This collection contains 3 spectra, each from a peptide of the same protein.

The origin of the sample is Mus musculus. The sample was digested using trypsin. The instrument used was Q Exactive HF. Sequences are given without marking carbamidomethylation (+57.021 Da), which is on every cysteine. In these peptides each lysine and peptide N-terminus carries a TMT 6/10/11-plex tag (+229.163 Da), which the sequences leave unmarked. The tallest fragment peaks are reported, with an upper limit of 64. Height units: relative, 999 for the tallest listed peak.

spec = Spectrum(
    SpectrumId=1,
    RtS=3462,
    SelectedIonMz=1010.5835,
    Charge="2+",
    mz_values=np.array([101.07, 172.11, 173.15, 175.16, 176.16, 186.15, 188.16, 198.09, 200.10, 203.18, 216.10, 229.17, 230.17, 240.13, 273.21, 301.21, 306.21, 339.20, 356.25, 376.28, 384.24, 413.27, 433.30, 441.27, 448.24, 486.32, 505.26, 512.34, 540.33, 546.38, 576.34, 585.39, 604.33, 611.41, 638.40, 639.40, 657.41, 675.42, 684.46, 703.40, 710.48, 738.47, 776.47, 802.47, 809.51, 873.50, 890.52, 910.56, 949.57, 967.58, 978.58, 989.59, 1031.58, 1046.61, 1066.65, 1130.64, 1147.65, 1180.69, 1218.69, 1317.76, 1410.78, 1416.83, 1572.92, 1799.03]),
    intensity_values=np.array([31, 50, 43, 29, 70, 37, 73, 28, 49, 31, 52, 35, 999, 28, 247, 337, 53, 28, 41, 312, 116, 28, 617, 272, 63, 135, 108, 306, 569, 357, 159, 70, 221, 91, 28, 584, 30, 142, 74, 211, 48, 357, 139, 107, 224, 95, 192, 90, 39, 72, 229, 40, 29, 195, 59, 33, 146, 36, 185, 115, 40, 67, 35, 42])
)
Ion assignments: y1+ +K (376.28) | y2+ +G (433.30) | y3+ +I (546.38) | y4+ +E (675.42) | y5+ +T (776.47) | y6+ +N (890.52) | y7+ +V (989.59) | y8+ +G (1046.61) | y9+ +T (1147.65) | y10+ +A (1218.69) | y11+ +V (1317.76) | y12+ +V (1416.83) | y14+ +GV (1572.92) | b1+ +A (301.21) | b2+ +M(+15.99) (448.24) | b3+ +G (505.26) | b4+ +V (604.33) | b5+ +V (703.40) | b6+ +V (802.47) | b7+ +A (873.50) | b9+ +TG (1031.58) | b10+ +V (1130.64) | y4-H2O+ (657.41) | b2-CH4SO+ (384.24) | b3-CH4SO+ (441.27) | b4-CH4SO+ (540.33) | b5-CH4SO+ (639.40) | b6-CH4SO+ (738.47) | b7-CH4SO+ (809.51) | b8-CH4SO+ (910.56) | b9-CH4SO+ (967.58) | b10-CH4SO+ (1066.65) | b11-CH4SO+ (1180.69) | b13-CH4SO+ (1410.78) | a1+ (273.21) | a4+ (576.34) | precursor-CH4SO++ (978.58) | int NT-H2O (198.09) | int NT (216.10) | tag ion (230.17)
Top hit: AM(+15.99)GVVVATGVNTEIGK
Estimated probability: 99%

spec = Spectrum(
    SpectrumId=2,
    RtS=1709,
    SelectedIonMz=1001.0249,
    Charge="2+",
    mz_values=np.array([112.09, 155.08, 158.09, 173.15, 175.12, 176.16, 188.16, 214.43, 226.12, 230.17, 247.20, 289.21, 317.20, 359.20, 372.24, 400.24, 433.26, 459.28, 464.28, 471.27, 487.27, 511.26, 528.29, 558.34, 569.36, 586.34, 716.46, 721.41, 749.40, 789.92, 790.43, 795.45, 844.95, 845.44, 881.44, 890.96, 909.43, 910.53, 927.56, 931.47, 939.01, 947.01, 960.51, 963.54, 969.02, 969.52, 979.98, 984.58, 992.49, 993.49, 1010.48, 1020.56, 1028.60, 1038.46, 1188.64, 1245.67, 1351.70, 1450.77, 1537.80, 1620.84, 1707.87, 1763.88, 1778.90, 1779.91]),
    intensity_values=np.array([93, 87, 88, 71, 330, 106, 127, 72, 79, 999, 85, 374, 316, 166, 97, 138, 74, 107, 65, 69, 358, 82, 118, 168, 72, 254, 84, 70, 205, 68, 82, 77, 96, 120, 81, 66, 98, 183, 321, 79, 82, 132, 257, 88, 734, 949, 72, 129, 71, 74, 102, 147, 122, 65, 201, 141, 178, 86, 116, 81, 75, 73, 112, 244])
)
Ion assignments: y1+ +R (175.12) | y3+ +PS (359.20) | y4+ +K (716.46) | y6+ +PN (927.56) | y6++ (464.28) | y7+ +T (1028.60) | y8+ +C (1188.64) | y9+ +Y (1351.70) | y10+ +V (1450.77) | y11+ +S (1537.80) | b1+ +S (317.20) | y1-NH3+ (158.09) | y6-NH3+ (910.53) | y12-CH4SO+ (1620.84) | b2-CH4SO+ (400.24) | b3-CH4SO+ (487.27) | b4-CH4SO+ (586.34) | b5-CH4SO+ (749.40) | b6-CH4SO+ (909.43) | b7-CH4SO+ (1010.48) | a1+ (289.21) | precursor-CH4SO++ (969.02) | int PNK (569.36) | R-NH3 immonium (112.09) | tag ion (230.17) | precursor-CH4SO++ M+1 (969.52)
Top hit: SM(+15.99)SVYCTPNKPSR
Estimated probability: 99%

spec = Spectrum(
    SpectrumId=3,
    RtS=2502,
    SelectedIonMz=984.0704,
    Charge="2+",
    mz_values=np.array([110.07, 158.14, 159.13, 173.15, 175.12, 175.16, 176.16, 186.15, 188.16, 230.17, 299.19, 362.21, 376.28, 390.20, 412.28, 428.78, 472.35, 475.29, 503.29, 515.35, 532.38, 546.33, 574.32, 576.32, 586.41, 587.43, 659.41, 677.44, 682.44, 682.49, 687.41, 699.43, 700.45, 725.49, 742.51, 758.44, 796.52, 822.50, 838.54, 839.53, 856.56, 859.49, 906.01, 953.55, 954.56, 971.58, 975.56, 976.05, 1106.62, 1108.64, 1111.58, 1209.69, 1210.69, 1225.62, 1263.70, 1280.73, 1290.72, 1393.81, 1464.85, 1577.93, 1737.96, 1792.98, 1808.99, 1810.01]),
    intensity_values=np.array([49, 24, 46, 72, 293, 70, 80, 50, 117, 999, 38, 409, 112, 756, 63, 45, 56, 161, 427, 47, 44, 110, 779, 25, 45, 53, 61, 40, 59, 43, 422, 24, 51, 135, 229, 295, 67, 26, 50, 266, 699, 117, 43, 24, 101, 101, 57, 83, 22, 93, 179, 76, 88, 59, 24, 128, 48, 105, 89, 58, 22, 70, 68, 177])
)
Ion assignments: y1+ +R (175.12) | y2+ +K (532.38) | y4+ +PL (742.51) | y5+ +N (856.56) | y6+ +D (971.58) | y7+ +H (1108.64) | y8+ +T (1209.69) | y9+ +A (1280.73) | y10+ +L (1393.81) | y11+ +A (1464.85) | y12+ +L (1577.93) | b1+ +C (390.20) | b2+ +L (503.29) | b3+ +A (574.32) | b4+ +L (687.41) | b5+ +A (758.44) | b6+ +T (859.49) | b8+ +HD (1111.58) | b9+ +N (1225.62) | y2-NH3+ (515.35) | y4-NH3+ (725.49) | y5-NH3+ (839.53) | y6-NH3+ (954.56) | y9-NH3+ (1263.70) | a1+ (362.21) | a2+ (475.29) | a3+ (546.33) | a4+ (659.41) | int NPLK (682.44) | H immonium (110.07) | tag ion (230.17) | y8+ M+1 (1210.69)
Top hit: CLALATHDNPLKR
Estimated probability: 99%

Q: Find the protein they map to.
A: Sarcoplasmic/endoplasmic reticulum calcium ATPase 2 (Atp2a2, O55143).

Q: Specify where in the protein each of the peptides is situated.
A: AMGVVVATGVNTEIGK (219-234), SMSVYCTPNKPSR (493-505), CLALATHDNPLKR (560-572).

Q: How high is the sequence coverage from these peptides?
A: Of 1044 residues, they cover 42 (4%).